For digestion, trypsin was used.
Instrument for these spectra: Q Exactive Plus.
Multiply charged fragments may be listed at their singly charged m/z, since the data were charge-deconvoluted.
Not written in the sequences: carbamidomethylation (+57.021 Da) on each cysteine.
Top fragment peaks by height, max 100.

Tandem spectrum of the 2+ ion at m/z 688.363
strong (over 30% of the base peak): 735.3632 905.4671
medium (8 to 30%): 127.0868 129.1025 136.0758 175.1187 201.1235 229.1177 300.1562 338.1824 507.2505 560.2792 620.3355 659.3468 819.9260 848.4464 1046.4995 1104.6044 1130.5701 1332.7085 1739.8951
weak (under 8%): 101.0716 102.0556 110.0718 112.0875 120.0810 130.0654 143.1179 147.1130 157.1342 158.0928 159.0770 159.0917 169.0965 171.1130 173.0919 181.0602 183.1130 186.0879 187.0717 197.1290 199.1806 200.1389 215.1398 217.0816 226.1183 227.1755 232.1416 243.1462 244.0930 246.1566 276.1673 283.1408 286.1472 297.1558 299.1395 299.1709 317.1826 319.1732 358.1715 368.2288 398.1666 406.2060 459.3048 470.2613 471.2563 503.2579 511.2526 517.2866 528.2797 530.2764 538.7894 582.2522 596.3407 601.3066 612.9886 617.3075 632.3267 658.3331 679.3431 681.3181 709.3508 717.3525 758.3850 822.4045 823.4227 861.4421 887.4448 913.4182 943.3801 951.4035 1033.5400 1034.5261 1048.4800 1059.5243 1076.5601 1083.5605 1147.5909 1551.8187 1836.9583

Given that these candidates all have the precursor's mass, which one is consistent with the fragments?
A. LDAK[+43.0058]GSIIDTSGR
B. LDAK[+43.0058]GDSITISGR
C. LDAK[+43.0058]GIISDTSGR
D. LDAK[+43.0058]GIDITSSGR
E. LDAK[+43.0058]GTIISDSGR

LDAK[+43.0058]GIDITSSGR, candidate D.

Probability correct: 0.90
Ion assignments: 112.0875 immonium R-NH3, 143.1179 int(GI-CO), 158.0928 y1-NH3, 159.0770 int(DA-CO), 171.1130 int(GI), 175.1187 y1, 187.0717 int(DA), 197.1290 int(IT-H2O), 201.1235 a2, 215.1398 int(IT), 229.1177 b2, 232.1416 y2, 243.1462 int(AK[+43.0058]), 300.1562 b3, 319.1732 y3, 358.1715 int(DAK[+43.0058]), 406.2060 y4, 471.2563 b4, 507.2505 y5, 511.2526 b5-NH3, 528.2797 b5, 530.2764 y10-NH3^2, 538.7894 y10^2, 601.3066 b12^2, 620.3355 y6, 717.3525 y7-H2O, 735.3632 y7, 848.4464 y8, 887.4448 y9-H2O, 905.4671 y9, 1076.5601 y10, 1130.5701 y11-NH3, 1147.5909 y11